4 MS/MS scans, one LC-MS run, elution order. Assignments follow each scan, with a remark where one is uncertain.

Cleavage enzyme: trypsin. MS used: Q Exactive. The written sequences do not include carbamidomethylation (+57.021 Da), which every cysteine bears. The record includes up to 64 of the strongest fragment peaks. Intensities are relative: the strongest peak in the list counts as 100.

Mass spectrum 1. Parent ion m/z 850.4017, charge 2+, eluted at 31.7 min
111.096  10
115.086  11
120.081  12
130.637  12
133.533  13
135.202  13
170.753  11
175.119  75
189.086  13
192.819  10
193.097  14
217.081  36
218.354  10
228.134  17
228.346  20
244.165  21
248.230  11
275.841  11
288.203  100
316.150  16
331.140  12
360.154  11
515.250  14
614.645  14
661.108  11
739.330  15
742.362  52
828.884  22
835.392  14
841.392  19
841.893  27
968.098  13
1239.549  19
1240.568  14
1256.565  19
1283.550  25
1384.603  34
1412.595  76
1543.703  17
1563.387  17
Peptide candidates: no reliable match

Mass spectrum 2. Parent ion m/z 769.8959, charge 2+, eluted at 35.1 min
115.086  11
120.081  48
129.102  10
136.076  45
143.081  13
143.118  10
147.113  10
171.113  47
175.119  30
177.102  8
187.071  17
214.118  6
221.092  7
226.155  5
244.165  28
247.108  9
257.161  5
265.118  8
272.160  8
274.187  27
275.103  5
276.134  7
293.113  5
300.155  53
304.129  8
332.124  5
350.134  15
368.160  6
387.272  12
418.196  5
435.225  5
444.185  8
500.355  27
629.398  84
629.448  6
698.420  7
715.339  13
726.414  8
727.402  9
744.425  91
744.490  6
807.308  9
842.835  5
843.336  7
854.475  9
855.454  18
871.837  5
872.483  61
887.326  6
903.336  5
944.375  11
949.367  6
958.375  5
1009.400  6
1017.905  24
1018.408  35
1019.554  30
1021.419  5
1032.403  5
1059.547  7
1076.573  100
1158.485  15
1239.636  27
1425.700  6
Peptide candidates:
#1 LGEYGFQN[Deamidated]ELIVR (confidence 0.99)
Annotation: imm F 120.081, imm Y 136.076, a2+ 143.118, b2+ 171.113, y1+ 175.119, internal GE 187.071, internal YG 221.092, y2-NH3+ 257.161, internal EY-CO 265.118, a3+ 272.160, y2+ 274.187, internal EY-H2O 275.103, internal FQ 276.134, internal EY 293.113, b3+ 300.155, internal GEY-H2O 332.124, internal GEY 350.134, internal YGF 368.160, y3+ 387.272, y4+ 500.355, y5+ 629.398, y6-H2O+ 726.414, y6-NH3+ 727.402, y6+ 744.425, y7-H2O+ 854.475, y7-NH3+ 855.454, y7+ 872.483, y8+ 1019.554, b9-H2O+ 1021.419, y9-NH3+ 1059.547, y9+ 1076.573, y10+ 1239.636, y12+ 1425.700

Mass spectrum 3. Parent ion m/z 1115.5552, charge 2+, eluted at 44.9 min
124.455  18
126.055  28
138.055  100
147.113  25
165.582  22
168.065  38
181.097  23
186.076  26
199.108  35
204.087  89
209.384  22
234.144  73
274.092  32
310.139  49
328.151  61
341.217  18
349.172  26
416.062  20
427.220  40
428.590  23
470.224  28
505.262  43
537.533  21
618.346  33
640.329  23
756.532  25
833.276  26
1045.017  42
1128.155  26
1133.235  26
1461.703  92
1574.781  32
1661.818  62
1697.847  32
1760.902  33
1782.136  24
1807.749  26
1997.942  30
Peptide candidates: no reliable match

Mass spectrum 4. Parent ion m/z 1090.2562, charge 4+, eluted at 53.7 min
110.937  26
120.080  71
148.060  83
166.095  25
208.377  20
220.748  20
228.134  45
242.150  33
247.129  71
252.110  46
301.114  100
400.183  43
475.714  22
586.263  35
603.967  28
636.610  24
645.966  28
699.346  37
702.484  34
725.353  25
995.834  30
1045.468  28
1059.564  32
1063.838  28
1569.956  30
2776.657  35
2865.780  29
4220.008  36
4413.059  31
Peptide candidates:
#1 GDQVWLQVYEGENHN[Deamidated]GVYADNVNDSTFTGFLLYHNIVE (confidence 0.45)
#2 GDQVWLQVYEGEN[Deamidated]HNGVYADNVNDSTFTGFLLYHNIVE (confidence 0.10)
Annotation for the leading candidate: imm F 120.080, y1+ 148.060, internal QV 228.134, internal LQ 242.150, y2+ 247.129, internal NH 252.110, b3+ 301.114, b4+ 400.183, b5+ 586.263, b6+ 699.346, b18++ 1045.468